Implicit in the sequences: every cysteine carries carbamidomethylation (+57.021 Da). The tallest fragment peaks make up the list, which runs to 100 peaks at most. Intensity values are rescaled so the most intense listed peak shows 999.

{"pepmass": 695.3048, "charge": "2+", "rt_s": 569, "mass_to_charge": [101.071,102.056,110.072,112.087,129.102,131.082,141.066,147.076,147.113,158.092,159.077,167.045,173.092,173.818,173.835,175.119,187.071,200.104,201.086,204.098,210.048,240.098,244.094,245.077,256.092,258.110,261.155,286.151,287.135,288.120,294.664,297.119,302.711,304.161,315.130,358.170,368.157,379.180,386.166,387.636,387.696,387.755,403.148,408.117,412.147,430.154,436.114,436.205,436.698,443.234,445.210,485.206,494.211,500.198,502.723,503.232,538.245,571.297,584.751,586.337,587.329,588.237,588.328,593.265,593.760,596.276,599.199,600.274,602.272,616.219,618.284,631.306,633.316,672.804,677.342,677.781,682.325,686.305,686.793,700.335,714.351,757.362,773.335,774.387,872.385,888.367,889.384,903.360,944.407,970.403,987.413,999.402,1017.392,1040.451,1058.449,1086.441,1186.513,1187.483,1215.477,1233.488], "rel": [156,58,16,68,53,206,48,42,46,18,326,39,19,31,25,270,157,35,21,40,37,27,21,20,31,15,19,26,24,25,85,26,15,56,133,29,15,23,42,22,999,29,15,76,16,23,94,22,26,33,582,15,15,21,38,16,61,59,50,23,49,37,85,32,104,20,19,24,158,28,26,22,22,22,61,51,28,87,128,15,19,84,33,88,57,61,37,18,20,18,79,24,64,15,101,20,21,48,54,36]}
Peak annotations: [(175.12, "y1 +R"), (304.16, "y2 +E"), (588.33, "y4 +QR"), (774.39, "y6 +GE"), (387.70, "y6++"), (445.21, "y7++ +D"), (502.72, "y8++ +D"), (538.25, "y9++ +A"), (602.27, "y10++ +Q"), (187.07, "b2 +GE"), (315.13, "b3 +Q"), (386.17, "b4 +A"), (616.22, "b6 +DD"), (1086.44, "b10"), (1215.48, "b11 +E"), (158.09, "y1-NH3"), (286.15, "y2-H2O"), (443.23, "y3-NH3"), (571.30, "y4-NH3"), (700.34, "y5-NH3"), (757.36, "y6-NH3"), (379.18, "y6-NH3++"), (872.39, "y7-NH3"), (436.21, "y7-H2O++"), (436.70, "y7-NH3++"), (987.41, "y8-NH3"), (494.21, "y8-NH3++"), (1058.45, "y9-NH3"), (1186.51, "y10-NH3"), (593.27, "y10-H2O++"), (593.76, "y10-NH3++"), (297.12, "b3-H2O"), (368.16, "b4-H2O"), (599.20, "b6-NH3"), (159.08, "a2"), (287.14, "a3"), (358.17, "a4"), (686.31, "p-H2O++"), (686.79, "p-NH3++"), (200.10, "internal-QA"), (240.10, "internal-EQ-H2O"), (258.11, "internal-EQ"), (430.15, "internal-QADD"), (101.07, "Q immonium"), (102.06, "E immonium"), (112.09, "R-NH3 immonium")]
First choice: GEQADDGEQRER
Probability correct: 99%
Close rivals: none close
Modifications: none
Theoretical neutral mass: 1388.5916 Da
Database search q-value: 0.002
Source protein: Mitochondrial proton/calcium exchanger protein (letm-1, Q9XVM0)
Protein's organism: Caenorhabditis elegans
Order not shown by the fragments: G1-E2, G7-E8, Q9-R10

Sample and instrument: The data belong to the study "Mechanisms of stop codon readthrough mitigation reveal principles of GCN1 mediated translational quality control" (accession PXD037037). Species in the dataset: Caenorhabditis elegans and Homo sapiens. Protein cleavage by trypsin. Acquisition details: instrument Q Exactive HF, fragmentation HCD.